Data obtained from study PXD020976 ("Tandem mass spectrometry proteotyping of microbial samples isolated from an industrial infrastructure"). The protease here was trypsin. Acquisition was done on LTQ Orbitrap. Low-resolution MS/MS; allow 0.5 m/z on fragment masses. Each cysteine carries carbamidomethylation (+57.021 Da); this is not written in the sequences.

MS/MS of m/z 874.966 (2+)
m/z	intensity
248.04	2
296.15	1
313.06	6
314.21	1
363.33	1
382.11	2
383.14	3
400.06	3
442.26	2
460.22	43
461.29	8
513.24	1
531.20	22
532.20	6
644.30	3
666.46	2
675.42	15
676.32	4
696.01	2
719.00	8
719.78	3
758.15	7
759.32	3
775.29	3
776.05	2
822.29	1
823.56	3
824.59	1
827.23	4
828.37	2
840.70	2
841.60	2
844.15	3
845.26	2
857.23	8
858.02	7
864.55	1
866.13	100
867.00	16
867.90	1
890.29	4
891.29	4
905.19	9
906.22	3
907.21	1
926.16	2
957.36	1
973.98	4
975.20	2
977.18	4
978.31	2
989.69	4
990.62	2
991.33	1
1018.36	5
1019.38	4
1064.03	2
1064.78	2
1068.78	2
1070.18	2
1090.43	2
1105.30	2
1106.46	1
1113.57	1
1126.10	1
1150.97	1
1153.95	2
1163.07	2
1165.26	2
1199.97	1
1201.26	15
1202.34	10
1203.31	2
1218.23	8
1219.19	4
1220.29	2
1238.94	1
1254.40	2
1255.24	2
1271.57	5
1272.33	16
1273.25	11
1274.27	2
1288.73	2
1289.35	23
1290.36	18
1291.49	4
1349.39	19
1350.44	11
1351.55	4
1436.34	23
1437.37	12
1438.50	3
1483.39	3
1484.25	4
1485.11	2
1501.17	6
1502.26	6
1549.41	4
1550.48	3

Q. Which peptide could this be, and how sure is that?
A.
- QAISPSFLFNLAPDTK (almost certain)

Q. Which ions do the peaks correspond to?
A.
248.04 → y2
313.06 → b3
400.06 → b4
460.22 → y4
461.29 → y4 M+1
531.20 → y5
532.20 → y5 M+1
644.30 → y6
675.42 → y12 2+
758.15 → y7
759.32 → y7 M+1
775.29 → y14 2+
827.23 → b8-NH3
828.37 → b8-NH3 M+1
844.15 → b8
845.26 → b8 M+1
866.13 → p-H2O 2+
905.19 → y8
906.22 → y8 M+1
1018.36 → y9
1019.38 → y9 M+1
1105.30 → b10
1106.46 → b10 M+1
1201.26 → b11-NH3
1202.34 → b11-NH3 M+1
1218.23 → b11
1219.19 → b11 M+1
1271.57 → b12-H2O
1272.33 → b12-NH3
1273.25 → b12-NH3 M+1
1289.35 → b12
1290.36 → b12 M+1
1349.39 → y12
1350.44 → y12 M+1
1436.34 → y13
1437.37 → y13 M+1
1483.39 → b14-H2O